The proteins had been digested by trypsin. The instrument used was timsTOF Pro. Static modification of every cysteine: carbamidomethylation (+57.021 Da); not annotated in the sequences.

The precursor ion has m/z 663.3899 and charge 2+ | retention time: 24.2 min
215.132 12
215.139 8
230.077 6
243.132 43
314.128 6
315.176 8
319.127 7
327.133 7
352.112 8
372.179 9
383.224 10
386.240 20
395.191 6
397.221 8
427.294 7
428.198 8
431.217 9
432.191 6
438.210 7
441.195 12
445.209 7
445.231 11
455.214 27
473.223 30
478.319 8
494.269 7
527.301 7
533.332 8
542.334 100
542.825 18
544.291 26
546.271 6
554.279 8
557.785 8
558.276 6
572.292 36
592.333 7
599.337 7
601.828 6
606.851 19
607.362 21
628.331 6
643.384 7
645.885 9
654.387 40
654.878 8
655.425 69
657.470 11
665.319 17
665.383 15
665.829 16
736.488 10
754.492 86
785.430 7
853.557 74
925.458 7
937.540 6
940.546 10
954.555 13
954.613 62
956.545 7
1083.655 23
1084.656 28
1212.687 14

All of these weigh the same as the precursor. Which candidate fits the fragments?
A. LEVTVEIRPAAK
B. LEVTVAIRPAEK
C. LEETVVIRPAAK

C; LEETVVIRPAAK.

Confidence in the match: near certain
Annotated peaks: 215.139 a2, 243.132 b2, 372.179 b3, 386.240 y4, 445.231 a4, 455.214 b4-H2O, 473.223 b4, 533.332 y10-H2O²⁺, 542.334 y5, 554.279 b5-H2O, 572.292 b5, 606.851 y11²⁺, 654.387 precursor-H2O²⁺, 654.878 precursor-NH3²⁺, 655.425 y6, 754.492 y7, 853.557 y8, 940.546 b8, 954.613 y9, 1083.655 y10, 1084.656 y10 isotope, 1212.687 y11